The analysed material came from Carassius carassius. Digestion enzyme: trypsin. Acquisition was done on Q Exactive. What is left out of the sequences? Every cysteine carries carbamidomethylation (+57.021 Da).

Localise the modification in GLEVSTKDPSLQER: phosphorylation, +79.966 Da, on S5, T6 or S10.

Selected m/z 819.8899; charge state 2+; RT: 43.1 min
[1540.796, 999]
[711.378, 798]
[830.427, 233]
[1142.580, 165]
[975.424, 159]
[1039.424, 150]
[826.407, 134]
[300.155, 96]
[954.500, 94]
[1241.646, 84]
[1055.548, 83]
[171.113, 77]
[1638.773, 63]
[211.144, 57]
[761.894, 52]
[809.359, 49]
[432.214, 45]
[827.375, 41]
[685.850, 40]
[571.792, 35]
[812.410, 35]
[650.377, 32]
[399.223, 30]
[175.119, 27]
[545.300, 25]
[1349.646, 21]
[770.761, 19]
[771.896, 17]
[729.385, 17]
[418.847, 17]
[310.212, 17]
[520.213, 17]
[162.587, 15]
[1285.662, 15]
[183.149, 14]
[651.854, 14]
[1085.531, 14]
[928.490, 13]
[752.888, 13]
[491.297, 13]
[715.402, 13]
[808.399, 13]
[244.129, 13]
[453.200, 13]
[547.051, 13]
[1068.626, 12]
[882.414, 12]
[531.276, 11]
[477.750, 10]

The site that agrees with b7 at 715.402, y6 at 809.359 and b8 at 830.427 is S10 and not T6. Looking at b7 at 715.402, y6 at 809.359 and b8 at 830.427, the match is with S10, not with S5. site: S10 | peptide: GLEVSTKDPS[Phospho]LQER.

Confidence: confident, 99%
Peak labels:
171.11  b2
175.12  y1
244.13  int. KD
300.16  b3
399.22  b4
432.21  y3
477.75  y8-H3PO4++
545.30  y4
571.79  y10-H3PO4++
685.85  y12-H3PO4++
711.38  y6-H3PO4
715.40  b7
809.36  y6
812.41  b8-H2O
826.41  y7-H3PO4
830.43  b8
954.50  y8-H3PO4
1055.55  y9-H3PO4
1142.58  y10-H3PO4
1241.65  y11-H3PO4
1638.77  precursor